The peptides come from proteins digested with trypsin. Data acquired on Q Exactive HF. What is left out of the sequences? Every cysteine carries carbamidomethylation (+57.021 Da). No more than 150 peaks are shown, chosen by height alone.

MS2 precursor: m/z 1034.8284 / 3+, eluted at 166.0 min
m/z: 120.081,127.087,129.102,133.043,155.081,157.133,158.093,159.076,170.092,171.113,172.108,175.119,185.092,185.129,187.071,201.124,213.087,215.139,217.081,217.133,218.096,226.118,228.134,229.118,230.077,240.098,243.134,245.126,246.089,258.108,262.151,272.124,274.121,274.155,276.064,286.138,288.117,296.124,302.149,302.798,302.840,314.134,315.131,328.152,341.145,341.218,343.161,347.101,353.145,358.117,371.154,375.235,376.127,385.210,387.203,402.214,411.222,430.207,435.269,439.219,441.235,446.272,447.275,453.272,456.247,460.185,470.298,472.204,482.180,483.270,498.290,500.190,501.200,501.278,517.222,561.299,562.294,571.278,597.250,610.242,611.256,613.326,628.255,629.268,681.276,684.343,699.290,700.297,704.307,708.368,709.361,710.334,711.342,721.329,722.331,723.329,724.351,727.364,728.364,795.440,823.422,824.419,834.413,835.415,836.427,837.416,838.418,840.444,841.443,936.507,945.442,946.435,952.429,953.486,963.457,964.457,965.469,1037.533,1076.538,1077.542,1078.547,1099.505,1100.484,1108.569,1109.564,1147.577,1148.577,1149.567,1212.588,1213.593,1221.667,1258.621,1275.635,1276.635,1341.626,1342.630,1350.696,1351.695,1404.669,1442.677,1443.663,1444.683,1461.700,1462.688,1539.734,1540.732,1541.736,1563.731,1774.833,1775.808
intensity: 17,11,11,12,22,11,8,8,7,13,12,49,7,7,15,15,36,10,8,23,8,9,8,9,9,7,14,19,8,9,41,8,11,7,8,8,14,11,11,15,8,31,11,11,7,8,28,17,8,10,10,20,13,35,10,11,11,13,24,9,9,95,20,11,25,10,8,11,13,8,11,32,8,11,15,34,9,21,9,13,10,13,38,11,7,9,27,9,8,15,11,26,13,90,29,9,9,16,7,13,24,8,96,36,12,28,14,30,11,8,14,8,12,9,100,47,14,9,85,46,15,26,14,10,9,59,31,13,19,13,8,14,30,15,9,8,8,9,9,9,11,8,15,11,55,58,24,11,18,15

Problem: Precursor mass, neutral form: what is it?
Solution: With 1.00728 as the proton mass, (m/z − 1.00728) × 3 = 3101.463 Da.

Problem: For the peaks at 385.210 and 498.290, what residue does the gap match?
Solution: It works out to 113.080, which fits leucine or isoleucine (L/I) (residue mass 113.084).

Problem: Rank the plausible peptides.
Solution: LGVDIDNLLCSQPDTGEQALEICDALSR
Certainty: very high, 99%

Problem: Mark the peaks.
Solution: 175.119 (y1+) | 262.151 (y2+) | 375.235 (y3+) | 446.272 (y4+) | 561.299 (y5+) | 721.329 (y6+) | 834.413 (y7+) | 963.457 (y8+) | 1076.538 (y9+) | 1147.577 (y10+) | 1275.635 (y11+) | 1404.669 (y12+) | 1461.700 (y13+) | 1774.833 (y16+) | 171.113 (b2+) | 385.210 (b4+) | 498.290 (b5+) | 727.364 (b7+) | 840.444 (b8+) | 1540.732 (b14+) | 158.093 (y1-NH3+) | 245.126 (y2-NH3+) | 704.307 (y6-NH3+) | 945.442 (y8-H2O+) | 710.334 (b7-NH3+) | 823.422 (b8-NH3+) | 936.507 (b9-NH3+) | 470.298 (a5+) | 157.133 (internal-AL-CO) | 159.076 (internal-TG) | 185.092 (internal-PD-CO) | 185.129 (internal-AL) | 187.071 (internal-GE) | 201.124 (internal-LS) | 213.087 (internal-PD) | 215.139 (internal-LE-CO) | 217.081 (internal-DT) | 226.118 (internal-QP) | 229.118 (internal-DI) | 230.077 (internal-DN) | 240.098 (internal-EQ-H2O) | 243.134 (internal-LE) | 258.108 (internal-EQ) | 272.124 (internal-GVD) | 274.121 (internal-LC) | 276.064 (internal-CD) | 288.117 (internal-TGE) | 296.124 (internal-PDT-H2O) | 314.134 (internal-PDT) | 315.131 (internal-GEQ) | 341.145 (internal-QPD) | 341.218 (internal-NLL) | 343.161 (internal-IDN) | 347.101 (internal-CDA) | 358.117 (internal-CSQ-H2O) | 371.154 (internal-PDTG) | 376.127 (internal-CSQ) | 387.203 (internal-LLC) | 456.247 (internal-IDNL) | 460.185 (internal-ICDA) | 628.255 (internal-PDTGEQ) | 133.043 (imm. C(cam)) | 447.275 (y4+ M+1) | 711.342 (b7-NH3+ M+1) | 722.331 (y6+ M+1) | 723.329 (y6+ M+2) | 728.364 (b7+ M+1) | 824.419 (b8-NH3+ M+1) | 835.415 (y7+ M+1) | 841.443 (b8+ M+1) | 964.457 (y8+ M+1) | 1077.542 (y9+ M+1) | 1078.547 (y9+ M+2) | 1148.577 (y10+ M+1) | 1276.635 (y11+ M+1) | 1541.736 (b14+ M+1)
Likely interfering peptide: VGAGPFPTELFDETGDFLR/2 at m/z 1034.50, with 228.134 (b3+) | 435.269 (y3+) | 708.368 (y6+) | 1099.505 (y9+) | 1212.588 (y10+) | 1341.626 (y11+) | 1442.677 (y12+) | 1539.734 (y13+)